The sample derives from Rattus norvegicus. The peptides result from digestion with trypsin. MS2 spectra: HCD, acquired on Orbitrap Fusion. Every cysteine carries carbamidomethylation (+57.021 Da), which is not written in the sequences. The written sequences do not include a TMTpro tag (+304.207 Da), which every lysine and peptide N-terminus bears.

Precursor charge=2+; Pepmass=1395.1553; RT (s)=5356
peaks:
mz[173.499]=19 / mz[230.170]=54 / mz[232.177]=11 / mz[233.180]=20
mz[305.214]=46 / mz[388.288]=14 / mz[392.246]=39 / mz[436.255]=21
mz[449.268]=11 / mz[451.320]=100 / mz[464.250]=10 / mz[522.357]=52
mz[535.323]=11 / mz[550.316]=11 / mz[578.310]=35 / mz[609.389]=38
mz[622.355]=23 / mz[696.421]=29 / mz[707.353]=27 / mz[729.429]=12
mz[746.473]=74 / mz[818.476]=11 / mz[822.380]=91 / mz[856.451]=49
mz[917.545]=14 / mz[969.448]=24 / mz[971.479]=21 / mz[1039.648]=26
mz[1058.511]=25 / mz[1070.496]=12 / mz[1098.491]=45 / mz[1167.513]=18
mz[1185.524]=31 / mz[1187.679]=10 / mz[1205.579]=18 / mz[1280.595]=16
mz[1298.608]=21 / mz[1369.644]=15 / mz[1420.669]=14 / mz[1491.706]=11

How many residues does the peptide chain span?
20 amino acid residues.

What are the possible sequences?
SGEEDFESLASQFSDCSSAK - 0.99

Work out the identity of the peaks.
305.214 [intact tag], 392.246 [b1], 449.268 [b2], 451.320 [y1], 522.357 [y2], 550.316 [a3], 578.310 [b3], 609.389 [y3], 696.421 [y4], 707.353 [b4], 822.380 [b5], 856.451 [y5], 969.448 [b6], 971.479 [y6], 1058.511 [y7], 1070.496 [a7], 1098.491 [b7], 1167.513 [b8-H2O], 1185.524 [b8], 1205.579 [y8], 1280.595 [b9-H2O], 1298.608 [b9], 1369.644 [b10], 1420.669 [y10], 1491.706 [y11]

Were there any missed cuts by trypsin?
Zero missed sites.

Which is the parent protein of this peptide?
Peptidyl-prolyl cis-trans isomerase (Pin1, B0BNL2), residues 100 to 119.